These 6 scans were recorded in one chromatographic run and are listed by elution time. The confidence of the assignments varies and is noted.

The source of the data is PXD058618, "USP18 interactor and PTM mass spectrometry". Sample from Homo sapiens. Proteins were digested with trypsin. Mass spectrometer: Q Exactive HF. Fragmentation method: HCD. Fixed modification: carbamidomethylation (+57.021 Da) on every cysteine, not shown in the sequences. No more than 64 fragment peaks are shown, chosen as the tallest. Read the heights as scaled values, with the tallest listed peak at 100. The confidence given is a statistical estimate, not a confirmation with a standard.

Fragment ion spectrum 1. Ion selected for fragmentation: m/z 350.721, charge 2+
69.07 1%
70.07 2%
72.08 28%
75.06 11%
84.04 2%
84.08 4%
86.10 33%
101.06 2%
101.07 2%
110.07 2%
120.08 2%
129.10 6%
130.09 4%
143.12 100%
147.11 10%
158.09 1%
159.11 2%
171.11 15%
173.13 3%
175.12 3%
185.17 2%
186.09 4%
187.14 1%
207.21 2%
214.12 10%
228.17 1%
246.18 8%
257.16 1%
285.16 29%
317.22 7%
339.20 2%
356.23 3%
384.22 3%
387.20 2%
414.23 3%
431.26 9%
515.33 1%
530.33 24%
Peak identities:
147.11	y1 +K
246.18	y2 +V
317.22	y3 +A
431.26	y4 +N
530.33	y5 +V
171.11	b2 +GI
384.22	b4 +VN
129.10	y1-H2O
130.09	y1-NH3
228.17	y2-H2O
414.23	y4-NH3
257.16	y5-NH3++
143.12	a2
356.23	a4
158.09	internal NA-CO
186.09	internal NA
214.12	internal VN
285.16	internal VNA
72.08	imm V
84.08	imm K-NH3
86.10	imm L/I
What it could be:
* GIVNAVK, probability 95%
Mods: none | Theoretical neutral mass: 699.4279 Da | Matched intensity: 87% | Protein match: NADH dehydrogenase [ubiquinone] 1 alpha subcomplex subunit 9, mitochondrial (NDUFA9, Q16795) | Stretches of unproven order: G1-I2

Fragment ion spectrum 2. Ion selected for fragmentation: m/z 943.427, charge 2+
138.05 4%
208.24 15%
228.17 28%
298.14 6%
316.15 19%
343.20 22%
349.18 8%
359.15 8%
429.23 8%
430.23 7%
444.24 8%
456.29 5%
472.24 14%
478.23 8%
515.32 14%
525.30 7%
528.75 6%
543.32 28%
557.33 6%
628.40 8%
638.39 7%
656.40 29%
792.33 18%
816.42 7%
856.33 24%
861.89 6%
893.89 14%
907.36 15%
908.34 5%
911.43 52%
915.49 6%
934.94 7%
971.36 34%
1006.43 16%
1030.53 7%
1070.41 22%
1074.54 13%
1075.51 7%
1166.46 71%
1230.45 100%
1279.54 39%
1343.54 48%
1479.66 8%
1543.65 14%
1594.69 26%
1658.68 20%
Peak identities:
349.18	y3 +SSR
478.23	y4 +E
856.33	y7 +CAM(+15.99)
971.36	y8 +D
1070.41	y9 +V
1230.45	y10 +C
1343.54	y11 +I
1543.65	y13 +SL
1658.68	y14 +D
893.89	y15++ +K
228.17	b2 +VK
343.20	b3 +D
430.23	b4 +S
543.32	b5 +L
656.40	b6 +I
816.42	b7 +C
915.49	b8 +V
1030.53	b9 +D
792.33	y7-CH4SO
907.36	y8-CH4SO
1006.43	y9-CH4SO
1166.46	y10-CH4SO
1279.54	y11-CH4SO
1479.66	y13-CH4SO
1594.69	y14-CH4SO
861.89	y15-CH4SO++
525.30	b5-H2O
638.39	b6-H2O
628.40	a6
911.43	precursor-CH4SO++
298.14	internal DSL-H2O
316.15	internal DSL
429.23	internal DSLI
444.24	internal KDSL
What it could be:
* VKDSLICVDCAM(+15.99)ESSR, probability 99%
Mods: oxidation on M12 | Theoretical neutral mass: 1884.8380 Da | Matched intensity: 88% | Protein match: Ubl carboxyl-terminal hydrolase 18 (USP18, Q9UMW8) | Stretches of unproven order: C10-M12, S14-R16

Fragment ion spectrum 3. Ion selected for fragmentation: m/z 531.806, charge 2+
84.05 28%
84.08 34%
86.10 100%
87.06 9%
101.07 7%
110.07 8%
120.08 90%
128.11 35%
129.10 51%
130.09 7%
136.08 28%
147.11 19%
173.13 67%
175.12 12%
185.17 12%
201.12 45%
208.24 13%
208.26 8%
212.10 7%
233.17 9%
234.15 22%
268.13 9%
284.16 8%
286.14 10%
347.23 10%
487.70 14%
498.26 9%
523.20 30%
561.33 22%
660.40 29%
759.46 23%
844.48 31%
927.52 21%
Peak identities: no assignments
What it could be: no reliable match

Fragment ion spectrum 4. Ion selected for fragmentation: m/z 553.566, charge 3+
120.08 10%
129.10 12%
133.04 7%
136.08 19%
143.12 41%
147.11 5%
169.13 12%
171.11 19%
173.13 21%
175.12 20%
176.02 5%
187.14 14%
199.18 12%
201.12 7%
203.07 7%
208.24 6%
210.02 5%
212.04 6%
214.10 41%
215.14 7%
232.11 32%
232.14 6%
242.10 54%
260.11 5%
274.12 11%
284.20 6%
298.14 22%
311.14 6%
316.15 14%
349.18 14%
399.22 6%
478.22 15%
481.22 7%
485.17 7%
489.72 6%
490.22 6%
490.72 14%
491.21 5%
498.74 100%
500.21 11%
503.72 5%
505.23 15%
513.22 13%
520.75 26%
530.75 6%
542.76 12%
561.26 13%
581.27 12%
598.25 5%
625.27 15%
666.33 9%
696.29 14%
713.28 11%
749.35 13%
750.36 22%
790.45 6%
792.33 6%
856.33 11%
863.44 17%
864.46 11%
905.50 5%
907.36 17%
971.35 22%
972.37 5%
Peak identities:
175.12	y1 +R
349.18	y3 +SS
478.22	y4 +E
625.27	y5 +M(+15.99)
696.29	y6 +A
856.33	y7 +C
971.35	y8 +D
203.07	b2 +DS
316.15	b3 +L
561.26	y5-CH4SO
792.33	y7-CH4SO
907.36	y8-CH4SO
298.14	b3-H2O
133.04	imm C(cam)
What it could be:
* DSLICVDCAM(+15.99)ESSR, probability 99%
Mods: oxidation on M10 | Theoretical neutral mass: 1657.6746 Da | Matched intensity: 21% | Protein match: Ubl carboxyl-terminal hydrolase 18 (USP18, Q9UMW8) | Stretches of unproven order: D1-S2, I4-V6

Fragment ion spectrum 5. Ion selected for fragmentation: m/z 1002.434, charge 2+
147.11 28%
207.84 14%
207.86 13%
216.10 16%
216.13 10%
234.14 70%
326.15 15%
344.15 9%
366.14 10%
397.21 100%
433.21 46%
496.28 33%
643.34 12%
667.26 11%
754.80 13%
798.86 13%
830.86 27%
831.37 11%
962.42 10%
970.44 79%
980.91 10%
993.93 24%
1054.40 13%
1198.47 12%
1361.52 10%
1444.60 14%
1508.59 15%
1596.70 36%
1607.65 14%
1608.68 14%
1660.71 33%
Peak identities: no assignments
What it could be: no reliable match

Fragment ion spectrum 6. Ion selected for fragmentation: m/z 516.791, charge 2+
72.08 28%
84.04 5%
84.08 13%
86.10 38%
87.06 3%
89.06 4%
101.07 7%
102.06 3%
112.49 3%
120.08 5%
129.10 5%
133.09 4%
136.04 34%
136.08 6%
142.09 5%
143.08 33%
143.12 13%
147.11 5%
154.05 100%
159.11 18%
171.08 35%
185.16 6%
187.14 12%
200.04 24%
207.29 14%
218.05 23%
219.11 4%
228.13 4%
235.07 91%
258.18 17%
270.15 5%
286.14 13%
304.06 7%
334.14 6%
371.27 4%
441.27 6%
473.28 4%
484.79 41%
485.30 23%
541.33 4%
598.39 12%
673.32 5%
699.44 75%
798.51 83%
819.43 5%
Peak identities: no assignments
What it could be: no confident match